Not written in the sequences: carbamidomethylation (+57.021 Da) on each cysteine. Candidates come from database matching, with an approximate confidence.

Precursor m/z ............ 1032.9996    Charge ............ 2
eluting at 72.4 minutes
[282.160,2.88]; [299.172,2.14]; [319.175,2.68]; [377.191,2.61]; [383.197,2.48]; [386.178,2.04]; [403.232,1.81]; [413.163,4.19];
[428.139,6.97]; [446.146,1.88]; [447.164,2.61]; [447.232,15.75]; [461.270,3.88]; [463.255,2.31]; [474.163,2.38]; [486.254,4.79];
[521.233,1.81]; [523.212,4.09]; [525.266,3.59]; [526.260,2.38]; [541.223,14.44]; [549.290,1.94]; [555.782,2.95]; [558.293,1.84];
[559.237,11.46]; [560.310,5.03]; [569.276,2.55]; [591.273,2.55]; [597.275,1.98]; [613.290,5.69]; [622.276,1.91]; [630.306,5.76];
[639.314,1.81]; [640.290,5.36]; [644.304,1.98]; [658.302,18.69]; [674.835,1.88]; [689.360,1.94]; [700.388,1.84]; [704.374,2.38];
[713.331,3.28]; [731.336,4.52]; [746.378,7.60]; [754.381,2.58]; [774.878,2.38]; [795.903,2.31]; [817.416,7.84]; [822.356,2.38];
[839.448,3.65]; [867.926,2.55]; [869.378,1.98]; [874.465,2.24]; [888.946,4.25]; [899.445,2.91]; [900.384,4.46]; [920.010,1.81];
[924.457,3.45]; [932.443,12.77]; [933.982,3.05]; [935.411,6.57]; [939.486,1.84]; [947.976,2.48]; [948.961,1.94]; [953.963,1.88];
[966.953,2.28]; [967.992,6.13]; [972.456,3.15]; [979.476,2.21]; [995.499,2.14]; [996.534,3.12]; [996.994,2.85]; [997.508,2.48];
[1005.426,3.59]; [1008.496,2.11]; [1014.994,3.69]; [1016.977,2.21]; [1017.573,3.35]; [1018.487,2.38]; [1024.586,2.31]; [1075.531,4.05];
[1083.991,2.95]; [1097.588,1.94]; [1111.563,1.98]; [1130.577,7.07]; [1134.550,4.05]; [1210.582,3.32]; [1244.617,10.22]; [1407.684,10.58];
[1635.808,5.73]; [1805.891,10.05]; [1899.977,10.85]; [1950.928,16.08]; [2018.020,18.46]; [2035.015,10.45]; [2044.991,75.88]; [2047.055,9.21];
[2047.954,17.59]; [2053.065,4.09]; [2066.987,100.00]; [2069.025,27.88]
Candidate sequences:
  DGN[Deamidated]GTIVYNVVDAGEIASNR (90%)
Theoretical neutral mass: 2063.9760 Da
Backbone bonds with an ion: 11 of 19
Protein match: Outer membrane protein beta-barrel domain-containing protein (SAMN05444388_101630, A0A1M6QHY4)
Residues: 104-123
Taxon: Flavobacterium johnsoniae
Precursor neutral mass: 2063.985 Da
Interpreted peaks:
658.302  b7
447.232  y4
541.223  b6-H2O
932.443  y9
559.237  b6
1407.684  y13
1244.617  y12
817.416  y8
746.378  y7
1130.577  y11
428.139  b5-H2O
935.411  b9
630.306  a7
640.290  b7-H2O
560.310  y5
689.360  y6
446.146  b5

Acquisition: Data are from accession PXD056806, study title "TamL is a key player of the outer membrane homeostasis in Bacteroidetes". Taxon: Flavobacterium johnsoniae. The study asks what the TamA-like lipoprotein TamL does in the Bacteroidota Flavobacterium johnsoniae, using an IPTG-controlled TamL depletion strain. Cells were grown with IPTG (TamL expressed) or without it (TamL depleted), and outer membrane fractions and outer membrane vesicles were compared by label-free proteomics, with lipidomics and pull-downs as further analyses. Experimental condition: medium: CYE medium. The protease here was trypsin. The instrument used was timsTOF Pro.